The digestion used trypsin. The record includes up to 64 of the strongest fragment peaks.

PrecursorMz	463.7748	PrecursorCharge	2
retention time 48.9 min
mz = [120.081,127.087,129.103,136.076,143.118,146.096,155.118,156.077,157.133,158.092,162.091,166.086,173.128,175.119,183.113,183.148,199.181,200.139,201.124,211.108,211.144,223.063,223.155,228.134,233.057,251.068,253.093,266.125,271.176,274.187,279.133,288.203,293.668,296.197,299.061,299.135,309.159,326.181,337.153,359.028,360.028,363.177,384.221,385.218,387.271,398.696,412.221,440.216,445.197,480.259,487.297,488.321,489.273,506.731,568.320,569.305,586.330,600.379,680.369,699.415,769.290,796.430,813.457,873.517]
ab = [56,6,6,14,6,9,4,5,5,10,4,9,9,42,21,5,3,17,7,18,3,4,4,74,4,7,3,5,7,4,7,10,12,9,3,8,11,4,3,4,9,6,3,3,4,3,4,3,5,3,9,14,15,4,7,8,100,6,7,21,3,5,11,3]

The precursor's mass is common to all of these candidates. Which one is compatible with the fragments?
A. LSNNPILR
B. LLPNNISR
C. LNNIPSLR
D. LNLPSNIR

Which one? D, LNLPSNIR.

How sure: 99%
Peak assignments:
ion	m/z
y1-NH3	158.09
y1	175.12
LP-CO internal	183.15
a2	200.14
b2-NH3	211.11
LP internal	211.14
b2	228.13
y2-NH3	271.18
y2	288.20
y5++	293.67
PSN internal	299.14
y3-NH3	385.22
NLPS internal	412.22
y4	489.27
y5-H2O	568.32
y5-NH3	569.31
y5	586.33
y6	699.42
y7-NH3	796.43
y7	813.46